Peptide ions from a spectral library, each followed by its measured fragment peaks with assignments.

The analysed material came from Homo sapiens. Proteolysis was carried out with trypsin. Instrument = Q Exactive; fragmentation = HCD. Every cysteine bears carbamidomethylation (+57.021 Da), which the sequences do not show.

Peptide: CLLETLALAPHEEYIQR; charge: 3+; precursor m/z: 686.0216
147.113; 249
149.045; 80
155.118; 127
157.133; 112
159.092; 344
161.038; 90
173.128; 81
175.119; 460 [y1]
183.113; 115
183.149; 201
185.092; 85
185.128; 119
185.165; 138
187.144; 121
197.129; 105
199.180; 131
201.123; 177
204.135; 83
211.144; 150
213.160; 92
215.139; 288
229.100; 161
229.119; 92
235.120; 97
237.136; 107
242.151; 112
243.134; 151
246.127; 999 [a2]
249.122; 80
249.160; 890
258.145; 118
272.172; 84
274.122; 283 [b2]
277.155; 311
286.176; 121 [internal TLA]
287.142; 89
301.187; 213
303.177; 93 [y2]
308.162; 92
326.171; 184
359.028; 247
387.204; 130 [b3]
397.210; 87
487.738; 149 [y7^2]
526.811; 111
530.305; 162
536.266; 105 [y8^2]
659.348; 172
681.339; 118
708.367; 219 [y5]
758.417; 368
808.325; 85
837.413; 206 [y6]
857.484; 202
872.472; 87
944.520; 289
974.468; 99 [y7]
1052.617; 110
1071.523; 487 [y8]
1073.543; 145
1091.585; 417
1142.560; 156 [y9]
1256.641; 103
1326.682; 113 [y11]
Estimated probability: 0.99

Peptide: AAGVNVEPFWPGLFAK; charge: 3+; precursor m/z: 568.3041
120.081; 361 [F immonium]
123.080; 39
129.102; 178 [y1-H2O]
130.065; 108
130.086; 57 [y1-NH3]
132.080; 134
133.086; 272
143.081; 64 [b2]
147.113; 115 [y1]
155.081; 246 [internal PG]
157.096; 32 [internal GV]
159.092; 999 [W immonium]
170.060; 62
177.112; 59
181.083; 38
186.123; 127 [internal VN-CO]
187.086; 51
200.103; 72 [b3]
200.140; 45 [y2-H2O]
214.118; 127 [internal VN]
217.133; 210 [internal PF-CO]
218.149; 97 [y2]
226.118; 37
237.109; 49
239.088; 44
240.170; 69
245.128; 120 [internal PF]
268.165; 373 [y5^2]
271.140; 114 [internal GVN]
271.176; 75 [a4]
299.171; 48 [b4]
302.150; 47
311.205; 41
314.143; 32
316.691; 110 [y6^2]
318.179; 46 [internal GLF]
342.214; 42
343.165; 49
349.186; 50
365.217; 122 [y3]
387.240; 176
393.208; 44
396.183; 67 [b5-NH3]
396.229; 53
415.232; 90 [internal PGLF]
437.233; 52
458.275; 91
478.300; 77 [y4]
481.264; 71
486.270; 134 [internal PGLFA]
495.262; 40
504.282; 68
512.281; 74 [b6]
535.324; 132 [y5]
542.254; 41
559.591; 35
603.330; 34
613.336; 45
614.350; 37
632.376; 554 [y6]
788.124; 40
818.453; 59 [y7]
1245.150; 42
1439.841; 41
Estimated probability: 0.99